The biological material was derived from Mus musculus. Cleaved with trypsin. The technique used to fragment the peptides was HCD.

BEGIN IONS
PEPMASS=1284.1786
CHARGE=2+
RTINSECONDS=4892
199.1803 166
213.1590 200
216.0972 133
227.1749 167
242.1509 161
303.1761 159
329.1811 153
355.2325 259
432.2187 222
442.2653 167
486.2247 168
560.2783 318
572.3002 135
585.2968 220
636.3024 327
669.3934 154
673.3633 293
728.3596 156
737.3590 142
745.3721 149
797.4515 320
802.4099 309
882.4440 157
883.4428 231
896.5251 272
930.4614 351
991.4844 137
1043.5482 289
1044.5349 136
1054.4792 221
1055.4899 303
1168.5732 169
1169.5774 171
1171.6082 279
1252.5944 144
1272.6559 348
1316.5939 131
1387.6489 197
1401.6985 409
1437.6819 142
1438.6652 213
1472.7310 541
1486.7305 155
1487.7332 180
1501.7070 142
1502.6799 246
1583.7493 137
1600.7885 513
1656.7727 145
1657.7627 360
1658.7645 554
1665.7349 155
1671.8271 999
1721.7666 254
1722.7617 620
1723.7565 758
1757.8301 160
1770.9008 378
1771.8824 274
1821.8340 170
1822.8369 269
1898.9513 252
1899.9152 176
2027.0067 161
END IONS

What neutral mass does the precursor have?
2566.343 Da, i.e. (m/z − 1.00728) × 2.

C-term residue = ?
It is arginine (R).

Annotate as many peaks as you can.
303.1761 (y2 +QR), 432.2187 (y3 +E), 560.2783 (y4 +Q), 673.3633 (y5 +L), 802.4099 (y6 +E), 930.4614 (y7 +Q), 1043.5482 (y8 +L), 1171.6082 (y9 +Q), 1272.6559 (y10 +T), 1401.6985 (y11 +E), 1472.7310 (y12 +A), 1600.7885 (y13 +Q), 1671.8271 (y14 +A), 1770.9008 (y15 +V), 1898.9513 (y16 +Q), 2027.0067 (y17 +Q), 213.1590 (b2 +VL), 669.3934 (b6), 797.4515 (b7 +Q), 896.5251 (b8 +V), 728.3596 (y12-17(2+)), 1583.7493 (y13-17), 1169.5774 (y20-17(2+)), 242.1509 (internal-QL), 329.1811 (internal-VTQ)

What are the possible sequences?
VLVTQQQVAQAETQLQELQEQR (confidence 0.99)
Probably co-isolated: ILQSSSEVGYDAM[+15.9949]LGDFVNM[+15.9949]VEK (2+), giving 227.1749 (b2), 355.2325 (b3), 442.2653 (b4), 636.3024 (y5), 745.3721 (b7), 882.4440 (y7)